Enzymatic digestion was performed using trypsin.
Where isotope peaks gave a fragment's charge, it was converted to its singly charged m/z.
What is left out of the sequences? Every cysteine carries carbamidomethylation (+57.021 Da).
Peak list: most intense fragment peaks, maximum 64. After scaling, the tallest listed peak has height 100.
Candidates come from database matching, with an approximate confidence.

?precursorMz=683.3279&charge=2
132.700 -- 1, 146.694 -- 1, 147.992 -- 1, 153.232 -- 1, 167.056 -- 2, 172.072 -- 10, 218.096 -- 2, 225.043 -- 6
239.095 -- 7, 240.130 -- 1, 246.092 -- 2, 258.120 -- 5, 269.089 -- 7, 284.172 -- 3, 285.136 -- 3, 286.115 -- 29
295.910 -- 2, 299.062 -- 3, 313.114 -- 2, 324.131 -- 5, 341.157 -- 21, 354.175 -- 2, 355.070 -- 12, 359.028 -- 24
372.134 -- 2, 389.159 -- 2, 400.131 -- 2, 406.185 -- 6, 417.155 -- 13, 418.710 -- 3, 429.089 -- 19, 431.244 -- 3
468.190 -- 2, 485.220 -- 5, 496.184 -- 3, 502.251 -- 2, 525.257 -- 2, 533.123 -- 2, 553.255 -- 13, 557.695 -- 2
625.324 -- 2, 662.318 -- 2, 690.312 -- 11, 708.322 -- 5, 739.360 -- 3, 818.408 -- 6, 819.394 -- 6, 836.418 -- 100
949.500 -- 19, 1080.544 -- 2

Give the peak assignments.
b2 = 172.072, internal NM-CO = 218.096, internal NM = 246.092, a3 = 258.120, b3-NH3 = 269.089, y2 = 284.172, internal HF = 285.136, b3 = 286.115, a4 = 389.159, b4-NH3 = 400.131, internal PNGH = 406.185, b4 = 417.155, y7^2+ = 418.710, y3 = 431.244, internal PNGHF = 553.255, y5 = 625.324, internal PNGHFH = 690.312, y6 = 739.360, y7-NH3 = 819.394, y7 = 836.418, y8 = 949.500, y9 = 1080.544

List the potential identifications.
GNNMIPNGHFHK
P(correct): 0.99

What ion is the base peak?
m/z 836.418 is identified as y7, representing the last 7 residues (PNGHFHK), charge 1+.

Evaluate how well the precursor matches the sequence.
The mass error is +0.3 ppm, as the calculated m/z is 683.3277.

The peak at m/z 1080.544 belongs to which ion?
The peak at m/z 1080.544 belongs to y9, i.e. the last 9 residues (MIPNGHFHK), charge 1+.